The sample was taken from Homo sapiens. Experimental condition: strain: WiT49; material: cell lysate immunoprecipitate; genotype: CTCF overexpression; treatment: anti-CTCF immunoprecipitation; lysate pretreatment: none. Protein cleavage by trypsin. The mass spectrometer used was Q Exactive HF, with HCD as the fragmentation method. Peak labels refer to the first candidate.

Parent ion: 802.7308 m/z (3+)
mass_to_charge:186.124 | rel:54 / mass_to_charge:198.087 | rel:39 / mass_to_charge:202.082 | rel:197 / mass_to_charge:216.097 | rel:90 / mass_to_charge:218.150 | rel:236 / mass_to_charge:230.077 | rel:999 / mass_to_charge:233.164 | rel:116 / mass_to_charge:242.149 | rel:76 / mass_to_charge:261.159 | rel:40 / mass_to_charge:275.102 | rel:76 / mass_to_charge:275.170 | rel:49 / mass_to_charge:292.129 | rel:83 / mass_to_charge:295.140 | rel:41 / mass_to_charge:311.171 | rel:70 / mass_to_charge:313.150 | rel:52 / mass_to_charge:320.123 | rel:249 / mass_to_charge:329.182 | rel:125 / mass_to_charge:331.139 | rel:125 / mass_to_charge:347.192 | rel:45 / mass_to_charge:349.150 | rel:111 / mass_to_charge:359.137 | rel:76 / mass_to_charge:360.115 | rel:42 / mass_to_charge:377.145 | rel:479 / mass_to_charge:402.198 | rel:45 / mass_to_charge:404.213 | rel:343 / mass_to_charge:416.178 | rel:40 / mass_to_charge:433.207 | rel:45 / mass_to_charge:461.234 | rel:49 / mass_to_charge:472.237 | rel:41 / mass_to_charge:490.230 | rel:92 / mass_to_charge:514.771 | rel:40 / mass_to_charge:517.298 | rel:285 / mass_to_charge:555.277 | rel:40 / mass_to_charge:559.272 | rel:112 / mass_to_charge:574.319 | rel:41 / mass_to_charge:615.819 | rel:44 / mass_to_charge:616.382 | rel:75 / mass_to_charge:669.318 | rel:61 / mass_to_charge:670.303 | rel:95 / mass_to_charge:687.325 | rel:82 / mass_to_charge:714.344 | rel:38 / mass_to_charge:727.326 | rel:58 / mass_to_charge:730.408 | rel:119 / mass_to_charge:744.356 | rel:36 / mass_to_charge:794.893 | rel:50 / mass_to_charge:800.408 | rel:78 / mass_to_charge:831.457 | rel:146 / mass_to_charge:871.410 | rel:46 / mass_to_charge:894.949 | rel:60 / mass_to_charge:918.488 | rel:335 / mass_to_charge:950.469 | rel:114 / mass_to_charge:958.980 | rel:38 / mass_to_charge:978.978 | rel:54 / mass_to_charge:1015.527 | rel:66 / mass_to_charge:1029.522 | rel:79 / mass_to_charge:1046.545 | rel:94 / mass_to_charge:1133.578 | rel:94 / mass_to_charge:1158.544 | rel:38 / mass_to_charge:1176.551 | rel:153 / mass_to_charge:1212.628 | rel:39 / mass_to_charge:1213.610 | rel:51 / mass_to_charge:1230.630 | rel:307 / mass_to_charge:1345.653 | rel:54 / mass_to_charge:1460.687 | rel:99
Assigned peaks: no ion series assigned
Ranking: unidentified
Neutral mass: 2405.171 Da